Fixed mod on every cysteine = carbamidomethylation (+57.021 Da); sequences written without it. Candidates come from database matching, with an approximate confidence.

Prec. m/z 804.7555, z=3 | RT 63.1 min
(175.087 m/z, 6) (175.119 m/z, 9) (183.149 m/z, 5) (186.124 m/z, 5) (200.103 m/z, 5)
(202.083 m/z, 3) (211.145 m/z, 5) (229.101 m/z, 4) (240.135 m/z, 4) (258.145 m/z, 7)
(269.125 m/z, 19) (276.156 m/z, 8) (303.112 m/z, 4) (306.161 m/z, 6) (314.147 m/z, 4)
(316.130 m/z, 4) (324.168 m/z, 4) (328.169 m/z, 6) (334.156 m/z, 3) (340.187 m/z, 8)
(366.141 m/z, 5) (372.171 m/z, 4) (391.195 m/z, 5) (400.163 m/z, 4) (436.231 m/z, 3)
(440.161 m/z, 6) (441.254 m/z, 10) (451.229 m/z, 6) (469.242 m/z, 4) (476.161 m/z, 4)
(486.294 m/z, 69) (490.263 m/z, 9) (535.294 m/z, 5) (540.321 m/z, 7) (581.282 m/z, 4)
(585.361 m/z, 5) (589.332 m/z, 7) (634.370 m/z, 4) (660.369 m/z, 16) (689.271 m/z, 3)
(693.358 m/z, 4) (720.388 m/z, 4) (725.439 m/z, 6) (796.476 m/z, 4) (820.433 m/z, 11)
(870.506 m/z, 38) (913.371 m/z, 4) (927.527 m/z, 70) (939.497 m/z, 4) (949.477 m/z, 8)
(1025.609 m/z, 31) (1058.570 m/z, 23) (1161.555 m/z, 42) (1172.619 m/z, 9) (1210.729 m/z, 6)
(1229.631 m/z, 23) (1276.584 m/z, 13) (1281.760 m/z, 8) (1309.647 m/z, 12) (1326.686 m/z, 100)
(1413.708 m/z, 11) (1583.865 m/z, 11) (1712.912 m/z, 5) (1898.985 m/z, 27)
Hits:
- AGANSIWECAAAGKPMVLVPLEK (0.99)
PTMs: only the fixed ones | Elemental formula: C107H174N28O31S2 | Theoretical neutral mass: 2411.2341 Da | Error: +4.4 ppm | Backbone bonds with an ion: 11 of 22 | Source protein: UDP-N-acetylglucosamine--N-acetylmuramyl-(pentapeptide) pyrophosphoryl-undecaprenol N-acetylglucosamine transferase (murG, A0A0B7GZQ4) | Observed mass: 2411.245 Da
Explained peaks: 276.156: y_2 | 486.294: y_4 | 585.361: y_5 | 1025.609: y_9 | 1210.729: y_11 | 1281.760: y_12 | 1583.865: y_15 | 1712.912: y_16 | 1898.985: y_17 | 200.103: b_3 | 314.147: b_4 | 258.145: y_2-H2O | 303.112: int(CAA) | 328.169: int(PMV) | 340.187: int(PLE) | 441.254: int(PMVL) | 476.161: int(WEC) | 540.321: int(PMVLV)
Another precursor seems to contribute: FWDPDEGEVVFGGR (2+), giving 175.119: y_1 | 334.156: b_2 | 436.231: y_4 | 634.370: y_6 | 820.433: y_8 | 949.477: y_9 | 1161.555: y_11 | 1276.584: y_12

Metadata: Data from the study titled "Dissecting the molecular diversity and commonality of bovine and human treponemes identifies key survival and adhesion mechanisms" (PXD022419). Sample details: organism: Treponema phagedenis; material: cell pellet. Cleaved with trypsin. Spectra were acquired on Q Exactive.